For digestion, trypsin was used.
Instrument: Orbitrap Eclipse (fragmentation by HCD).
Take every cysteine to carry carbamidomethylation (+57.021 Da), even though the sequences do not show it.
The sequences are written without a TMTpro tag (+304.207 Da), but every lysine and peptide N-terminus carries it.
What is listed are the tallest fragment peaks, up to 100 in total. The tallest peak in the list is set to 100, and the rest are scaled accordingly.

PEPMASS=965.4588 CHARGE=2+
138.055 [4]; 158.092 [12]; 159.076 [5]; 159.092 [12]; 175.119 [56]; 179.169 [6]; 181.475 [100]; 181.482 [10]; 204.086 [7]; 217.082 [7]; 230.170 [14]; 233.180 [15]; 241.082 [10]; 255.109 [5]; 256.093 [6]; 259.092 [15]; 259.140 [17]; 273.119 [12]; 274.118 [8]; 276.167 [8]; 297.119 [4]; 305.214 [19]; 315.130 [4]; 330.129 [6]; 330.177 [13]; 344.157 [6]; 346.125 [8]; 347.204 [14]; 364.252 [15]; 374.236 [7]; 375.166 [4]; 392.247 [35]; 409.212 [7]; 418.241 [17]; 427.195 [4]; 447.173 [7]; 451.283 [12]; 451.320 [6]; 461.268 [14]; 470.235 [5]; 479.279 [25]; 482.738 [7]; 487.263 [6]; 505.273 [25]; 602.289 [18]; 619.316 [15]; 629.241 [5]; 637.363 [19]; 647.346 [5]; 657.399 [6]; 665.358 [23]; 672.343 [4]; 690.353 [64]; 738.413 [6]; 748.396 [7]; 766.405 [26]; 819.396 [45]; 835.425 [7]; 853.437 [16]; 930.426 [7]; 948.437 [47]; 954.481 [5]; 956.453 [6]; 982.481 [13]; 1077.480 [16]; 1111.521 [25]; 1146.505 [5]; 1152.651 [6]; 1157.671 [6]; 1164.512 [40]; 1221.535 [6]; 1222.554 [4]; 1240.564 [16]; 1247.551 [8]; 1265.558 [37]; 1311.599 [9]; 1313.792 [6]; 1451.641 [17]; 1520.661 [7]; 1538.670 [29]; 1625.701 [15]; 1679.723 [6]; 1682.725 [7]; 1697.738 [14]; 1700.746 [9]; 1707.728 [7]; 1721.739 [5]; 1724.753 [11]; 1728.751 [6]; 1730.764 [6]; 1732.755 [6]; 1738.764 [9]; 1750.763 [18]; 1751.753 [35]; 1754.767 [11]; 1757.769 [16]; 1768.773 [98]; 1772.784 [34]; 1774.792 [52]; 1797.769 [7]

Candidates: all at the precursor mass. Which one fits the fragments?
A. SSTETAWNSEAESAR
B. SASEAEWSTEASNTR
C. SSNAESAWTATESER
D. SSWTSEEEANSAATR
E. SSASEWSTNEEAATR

The answer is D. Ion types: b and y; matched: 6 for A, 4 for B, 5 for C, 23 for D and 10 for E.

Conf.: secure
Peak annotations:
690.353  y7
175.119  y1
948.437  y9
819.396  y8
1164.512  y11
1265.558  y12
392.247  b1
1538.670  y14
766.405  b4
479.279  b2
505.273  y5
1111.521  b7
665.358  b3
305.214  cleaved tag
637.363  a3
602.289  y6-NH3
418.241  y4
259.140  y2-NH3
1451.641  y13
853.437  b5
1240.564  b8
1077.480  y10
259.092  internal EE
619.316  y6
364.252  a1
347.204  y3
461.268  b2-H2O
982.481  b6
330.177  y3-NH3
158.092  y1-NH3
451.283  a2
273.119  internal ANS
159.092  W immonium
241.082  internal EE-H2O
1738.764  b14-NH3
1311.599  b9
274.118  internal SW
1247.551  y12-H2O
276.167  y2
346.125  internal SEE
748.396  b4-H2O
1520.661  y14-H2O
217.082  internal SE
447.173  internal TSEE
930.426  y9-H2O
835.425  b5-H2O
956.453  precursor-H2O²⁺
487.263  y5-H2O
738.413  a4
344.157  internal ANSA
330.129  internal EEA
647.346  b3-H2O
954.481  a6
159.076  internal SA
1146.505  y11-H2O
255.109  internal ANS-H2O
1222.554  b8-H2O
297.119  internal EAN-H2O
672.343  y7-H2O
375.166  internal SWT
315.130  internal EAN